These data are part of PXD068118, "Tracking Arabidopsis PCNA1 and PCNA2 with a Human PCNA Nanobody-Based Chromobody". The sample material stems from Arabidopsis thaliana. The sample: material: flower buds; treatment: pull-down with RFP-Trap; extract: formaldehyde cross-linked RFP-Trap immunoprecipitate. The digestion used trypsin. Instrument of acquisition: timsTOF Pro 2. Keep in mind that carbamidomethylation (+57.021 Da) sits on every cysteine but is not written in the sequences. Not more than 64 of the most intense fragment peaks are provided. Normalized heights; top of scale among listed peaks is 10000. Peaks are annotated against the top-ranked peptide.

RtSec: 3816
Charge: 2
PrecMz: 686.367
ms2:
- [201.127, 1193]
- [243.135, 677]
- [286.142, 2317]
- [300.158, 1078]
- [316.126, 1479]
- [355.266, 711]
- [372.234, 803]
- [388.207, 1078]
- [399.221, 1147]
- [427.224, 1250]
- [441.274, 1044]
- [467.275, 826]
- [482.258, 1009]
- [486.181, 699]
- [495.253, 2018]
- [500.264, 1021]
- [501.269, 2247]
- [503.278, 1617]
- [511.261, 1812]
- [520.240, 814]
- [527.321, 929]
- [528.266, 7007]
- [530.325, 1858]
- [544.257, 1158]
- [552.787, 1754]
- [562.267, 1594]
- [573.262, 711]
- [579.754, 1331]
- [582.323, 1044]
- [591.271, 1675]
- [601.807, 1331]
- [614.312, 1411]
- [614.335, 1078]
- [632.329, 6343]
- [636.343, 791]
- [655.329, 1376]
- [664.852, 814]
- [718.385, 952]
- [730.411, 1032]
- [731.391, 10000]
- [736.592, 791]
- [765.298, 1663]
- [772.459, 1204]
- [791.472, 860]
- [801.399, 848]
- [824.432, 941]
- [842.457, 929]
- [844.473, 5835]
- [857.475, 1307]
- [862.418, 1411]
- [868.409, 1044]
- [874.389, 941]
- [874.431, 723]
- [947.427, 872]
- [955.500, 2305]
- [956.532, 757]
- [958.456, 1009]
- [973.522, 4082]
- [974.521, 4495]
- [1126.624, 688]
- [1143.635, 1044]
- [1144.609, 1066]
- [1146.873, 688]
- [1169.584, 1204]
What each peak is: 503.278 y5 | 632.329 y6 | 731.391 y7 | 844.473 y8 | 973.522 y9 | 1143.635 y11 | 286.142 b3 | 399.221 b4 | 528.266 b5 | 614.312 y6-H2O | 955.500 y9-H2O | 201.127 a2 | 243.135 internal-LE | 974.521 y9 13C
Matches: {"DLGLELVEN(deam)GLAK": "95%"}
Formula: C60H102N14O22
Theoretical neutral mass: 1370.7293 Da
Matched intensity: 47%
Bonds covered: 7 of 12
Measured neutral mass: 1370.719 Da
Order not fixed by the main ion series: D1-L2, N9-K13